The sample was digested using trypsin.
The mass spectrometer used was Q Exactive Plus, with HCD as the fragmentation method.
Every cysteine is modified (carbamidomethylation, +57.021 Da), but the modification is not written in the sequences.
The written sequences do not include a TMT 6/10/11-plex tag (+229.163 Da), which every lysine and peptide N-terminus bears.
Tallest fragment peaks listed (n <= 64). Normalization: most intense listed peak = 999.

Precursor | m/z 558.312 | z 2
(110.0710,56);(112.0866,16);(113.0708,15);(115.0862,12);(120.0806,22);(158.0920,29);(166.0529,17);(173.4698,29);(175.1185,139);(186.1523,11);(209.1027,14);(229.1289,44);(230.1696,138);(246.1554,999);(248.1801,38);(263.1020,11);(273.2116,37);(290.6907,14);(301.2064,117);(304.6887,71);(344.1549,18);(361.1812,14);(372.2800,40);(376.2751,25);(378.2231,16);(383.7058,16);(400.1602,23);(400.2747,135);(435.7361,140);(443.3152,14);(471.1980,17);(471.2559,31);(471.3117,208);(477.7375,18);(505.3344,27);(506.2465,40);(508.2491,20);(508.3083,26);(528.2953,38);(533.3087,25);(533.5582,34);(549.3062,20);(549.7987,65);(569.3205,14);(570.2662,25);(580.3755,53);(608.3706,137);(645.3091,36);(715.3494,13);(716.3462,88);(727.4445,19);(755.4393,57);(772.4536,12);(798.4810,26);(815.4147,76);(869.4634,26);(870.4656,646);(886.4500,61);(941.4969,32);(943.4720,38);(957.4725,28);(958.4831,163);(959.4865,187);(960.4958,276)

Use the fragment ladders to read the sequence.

Precursor at m/z 558.312 and 2+, hence neutral mass 1114.609 Da.

y series, read from the C-terminus, beginning at water plus a proton (19.018):
y1 175.1185: +156.1007 = R
y2 246.1554: +71.0369 = A
y3 361.1812: +115.0258 = D
y4 508.2491: +147.0679 = F
y5 645.3091: +137.0600 = H
y6 716.3462: +71.0371 = A
y7 815.4147: +99.0685 = V
How far from the last y ion to MH+? 300.20 = A with the terminal +229.16

b ions: N-terminus first, starting mass one proton (1.007):
b1 301.2064: +300.1991 = A with the terminal +229.16
b2 400.2747: +99.0683 = V
b3 471.3117: +71.0370 = A
b4 608.3706: +137.0589 = H
b5 755.4393: +147.0687 = F
b6 870.4656: +115.0263 = D
b7 941.4969: +71.0313 = A
From the end of the b ladder to the whole peptide (MH+, less water): 156.11 = R

AVAHFDAR, calculated mass 1114.609 Da, is the peptide that was matched.

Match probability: 99%
Matched peaks: imm H at 110.0710, imm R-NH3 at 112.0866, imm F at 120.0806, y1-NH3 at 158.0920, y1 at 175.1185, int(AH) at 209.1027, y2-NH3 at 229.1289, whole tag at 230.1696, y2 at 246.1554, int(FD) at 263.1020, a1 at 273.2116, b1 at 301.2064, b4++ at 304.6887, y3-NH3 at 344.1549, y3 at 361.1812, a2 at 372.2800, b5++ at 378.2231, int(HFD) at 400.1602, b2 at 400.2747, b6++ at 435.7361, a3 at 443.3152, int(AHFD) at 471.1980, b7++ at 471.2559, b3 at 471.3117, y4 at 508.2491, precursor-H2O++ at 549.3062, precursor-NH3++ at 549.7987, a4 at 580.3755, b4 at 608.3706, y5 at 645.3091, y6 at 716.3462, a5 at 727.4445, b5 at 755.4393, y7 at 815.4147, b6 at 870.4656, b7 at 941.4969